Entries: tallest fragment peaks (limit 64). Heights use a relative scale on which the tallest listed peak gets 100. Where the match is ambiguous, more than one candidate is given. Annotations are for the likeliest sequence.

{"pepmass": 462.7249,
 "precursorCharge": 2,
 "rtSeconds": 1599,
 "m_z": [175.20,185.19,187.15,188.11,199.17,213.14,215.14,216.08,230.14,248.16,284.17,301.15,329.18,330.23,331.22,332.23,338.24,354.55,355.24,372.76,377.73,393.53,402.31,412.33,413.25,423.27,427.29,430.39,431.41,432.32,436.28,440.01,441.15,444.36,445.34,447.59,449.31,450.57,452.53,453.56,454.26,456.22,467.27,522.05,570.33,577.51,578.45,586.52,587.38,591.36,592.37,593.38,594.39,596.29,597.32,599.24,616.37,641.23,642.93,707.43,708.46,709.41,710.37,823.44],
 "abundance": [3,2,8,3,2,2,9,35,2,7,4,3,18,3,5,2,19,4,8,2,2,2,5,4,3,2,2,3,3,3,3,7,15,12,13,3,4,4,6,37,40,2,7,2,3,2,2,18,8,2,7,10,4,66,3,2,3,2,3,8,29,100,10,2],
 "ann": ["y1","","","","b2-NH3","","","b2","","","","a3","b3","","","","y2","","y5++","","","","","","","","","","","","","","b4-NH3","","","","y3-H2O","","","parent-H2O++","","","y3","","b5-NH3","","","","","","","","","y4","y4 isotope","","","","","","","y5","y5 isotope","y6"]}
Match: TNIEEYR 99%
Calculated mass: 923.4349 Da
Precursor error: +0.4 ppm
Matched intensity: 55%
Protein match: DNA gyrase subunit A (gyrA, Q18C90)
Residues: 720-726
Protein's organism: Clostridioides difficile
Order not fixed by the main ion series: none

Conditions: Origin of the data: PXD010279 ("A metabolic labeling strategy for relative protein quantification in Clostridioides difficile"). The sample analysed here came from Clostridioides difficile 630. The sample: strain: 630Δerm; material: cells; extract: cytosolic protein fraction; medium: brain heart infusion (BHI) complex medium; time: early stationary phase; internal standard: 15N-labelled cells grown on 15N-CDCM. The protease used was trypsin. Acquisition details: instrument LTQ Orbitrap Velos, fragmentation CID. Fragment masses are of low resolution, good to about 0.5 m/z.